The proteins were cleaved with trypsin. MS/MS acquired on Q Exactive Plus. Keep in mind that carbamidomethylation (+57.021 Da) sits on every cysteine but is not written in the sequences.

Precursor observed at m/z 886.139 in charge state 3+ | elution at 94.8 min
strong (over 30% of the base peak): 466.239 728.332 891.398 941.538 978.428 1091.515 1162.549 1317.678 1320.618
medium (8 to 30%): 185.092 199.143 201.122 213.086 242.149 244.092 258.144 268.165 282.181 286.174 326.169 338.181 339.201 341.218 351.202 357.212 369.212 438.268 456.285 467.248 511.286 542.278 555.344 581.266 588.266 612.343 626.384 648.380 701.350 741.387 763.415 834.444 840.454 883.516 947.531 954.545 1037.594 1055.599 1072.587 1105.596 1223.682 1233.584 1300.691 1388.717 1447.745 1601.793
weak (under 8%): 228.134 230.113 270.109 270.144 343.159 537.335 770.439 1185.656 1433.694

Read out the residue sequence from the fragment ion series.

The precursor appears at m/z 886.139 with charge 3+; its neutral mass is 2655.395 Da.

For the y series, read from the C-terminus and start from water plus a proton (19.018):
y2 338.181: +319.163 = maybe R + Y; order not shown
y3 466.239: +128.058 = Q
y4 581.266: +115.027 = D
y5 728.332: +147.066 = F
y6 891.398: +163.066 = Y
y7 978.428: +87.030 = S
y8 1091.515: +113.087 = L/I
y9 1162.549: +71.034 = A
y10 1233.584: +71.035 = A
y11 1320.618: +87.034 = S
y12 1433.694: +113.076 = L/I
y14 1601.793: +168.099 = maybe A + P; order not shown
Beyond the last y ion, up to the whole peptide (MH+): 1054.61 = a gap of unknown composition

The b series is read from the N-terminus and starts from a proton (1.007):
b2 199.143: +198.136 = a gap consistent with V + V
b3 286.174: +87.031 = S
b5 456.285: +170.111 = maybe A + V, or G + L/I; order not shown
b6 555.344: +99.059 = V
b7 626.384: +71.040 = A
b9 770.439: +144.055 = maybe G + S; order not shown
b10 883.516: +113.077 = L/I
b11 954.545: +71.029 = A
b12 1055.599: +101.054 = T
b14 1223.682: +168.083 = maybe A + P; order not shown

So far the sequence reads [gap 198.136]S[gap 170.111]VA[gap 144.055]LAT[gap 168.083]LSAALSYFDQ[gap 319.163], with masses in place of the unread parts. L stands for leucine or isoleucine, which have the same mass.

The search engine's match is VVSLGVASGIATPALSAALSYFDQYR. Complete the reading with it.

Gap 198.136 -> VV (198.137)
Gap 170.111 -> LG (170.106)
Gap 144.055 -> SG (144.053)
Gap 168.083 -> PA (168.090)
Gap 319.163 -> YR (319.164)
Calculated mass 2655.391 Da; observed 2655.395 Da.

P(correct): 99%
Peak assignments: 978.428 (y7), 1091.515 (y8), 466.239 (y3), 891.398 (y6), 1162.549 (y9), 728.332 (y5), 1320.618 (y11), 1601.793 (y14), 199.143 (b2), 1233.584 (y10), 242.149 (internal-GIA), 581.266 (y4), 456.285 (b5), 282.181 (internal-PAL), 244.092 (internal-DQ), 268.165 (b3-H2O), 357.212 (internal-VSLG), 1037.594 (b12-H2O), 286.174 (b3), 338.181 (y2), 369.212 (internal-PALS), 341.218 (internal-LGVA), 1055.599 (b12), 954.545 (b11), 511.286 (internal-PALSAA), 555.344 (b6), 438.268 (b5-H2O), 201.122 (internal-SL), 258.144 (internal-SLG), 883.516 (b10), 626.384 (b7), 1223.682 (b14), 1433.694 (y12), 228.134 (internal-GVA), 230.113 (internal-SAA), 537.335 (b6-H2O), 270.144 (internal-ATP), 770.439 (b9)